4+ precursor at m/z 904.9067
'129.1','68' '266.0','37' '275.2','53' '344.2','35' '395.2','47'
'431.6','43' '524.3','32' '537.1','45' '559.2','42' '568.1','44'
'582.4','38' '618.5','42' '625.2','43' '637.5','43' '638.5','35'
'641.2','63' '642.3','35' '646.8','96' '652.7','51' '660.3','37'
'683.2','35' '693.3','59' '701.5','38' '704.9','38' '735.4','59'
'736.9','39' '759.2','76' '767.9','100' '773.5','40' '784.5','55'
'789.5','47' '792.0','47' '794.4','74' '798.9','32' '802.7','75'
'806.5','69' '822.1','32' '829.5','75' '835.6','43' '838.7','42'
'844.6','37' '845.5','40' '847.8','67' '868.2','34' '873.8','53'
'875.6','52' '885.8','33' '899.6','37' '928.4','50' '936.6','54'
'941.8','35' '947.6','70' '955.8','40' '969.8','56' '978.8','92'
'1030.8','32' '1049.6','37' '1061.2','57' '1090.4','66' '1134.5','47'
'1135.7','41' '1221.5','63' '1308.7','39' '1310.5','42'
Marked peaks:
- y2+, 275.2
- y5+, 618.5
- y7+, 845.5
- y10+, 1134.5
- y11+, 1221.5
- y12+, 1308.7
- b3+, 395.2
- b5+, 660.3
- b9+, 1090.4
- b14++, 829.5
- b19++, 1061.2
- y1-H2O+, 129.1
- y18+++ or b17+++, 625.2
- y10+ isotope, 1135.7
Putative peptide: EQHQHSDLDSNQTHSAGTM[+15.9949]TSSSSTTNIDDLKK
Match probability: 99%
Protein match: Cytoskeleton-associated protein 5 (Ckap5, A2AGT5)
Location: 1990-2022
Species: Mus musculus
Observed mass: 3615.598 Da
Stretches of unproven order: E1-H3, Q4-H5, S6-D9, S10-H14, S15-M19, T20-S21, S24-T26, N27-I28, D29-L31

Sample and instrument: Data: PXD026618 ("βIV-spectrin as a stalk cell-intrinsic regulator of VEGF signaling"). Sample organism: Mus musculus. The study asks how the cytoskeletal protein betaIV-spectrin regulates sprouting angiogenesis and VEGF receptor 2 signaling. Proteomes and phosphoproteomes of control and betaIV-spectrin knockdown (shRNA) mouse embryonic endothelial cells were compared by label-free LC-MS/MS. Sample conditions: material: endothelial cells. The mass spectrometer was Orbitrap Fusion Lumos. Expect fragment mass errors of up to 0.5 m/z.